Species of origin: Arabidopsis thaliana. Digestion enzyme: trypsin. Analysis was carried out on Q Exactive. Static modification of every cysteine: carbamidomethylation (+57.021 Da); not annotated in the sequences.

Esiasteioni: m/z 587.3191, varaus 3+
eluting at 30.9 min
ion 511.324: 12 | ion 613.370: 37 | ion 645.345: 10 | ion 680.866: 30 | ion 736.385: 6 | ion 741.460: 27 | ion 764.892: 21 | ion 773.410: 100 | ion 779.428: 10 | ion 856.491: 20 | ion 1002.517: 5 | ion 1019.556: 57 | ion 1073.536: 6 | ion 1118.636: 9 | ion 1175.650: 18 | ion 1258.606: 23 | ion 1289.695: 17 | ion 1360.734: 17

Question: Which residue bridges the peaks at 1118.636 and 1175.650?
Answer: The observed gap, 57.014, agrees with the residue mass of glycine (G), 57.021.

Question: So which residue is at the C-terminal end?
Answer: Arginine, symbol R.

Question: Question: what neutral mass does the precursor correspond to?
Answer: Result 1758.935 Da; calc: (m/z − 1.00728) × 3.

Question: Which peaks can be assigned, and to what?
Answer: 613.370 y5, 741.460 y6 +K, 856.491 y7 +D, 1019.556 y8 +Y, 1118.636 y9 +V, 1175.650 y10 +G, 1289.695 y11 +N, 645.345 y11²⁺, 1360.734 y12 +A, 680.866 y12²⁺, 773.410 y14²⁺ +GQ, 1002.517 y8-NH3, 736.385 y13-NH3²⁺, 764.892 y14-NH3²⁺

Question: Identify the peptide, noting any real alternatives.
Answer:
* TIGQANGVYDKPLDLR - 99%

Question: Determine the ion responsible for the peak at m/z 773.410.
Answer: m/z 773.410 represents y14²⁺, namely the last 14 residues (GQANGVYDKPLDLR), charge 2+.

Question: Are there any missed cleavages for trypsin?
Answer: It has none.

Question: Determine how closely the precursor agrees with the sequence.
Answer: Using the theoretical m/z of 587.3161, one obtains an error of +5.1 ppm.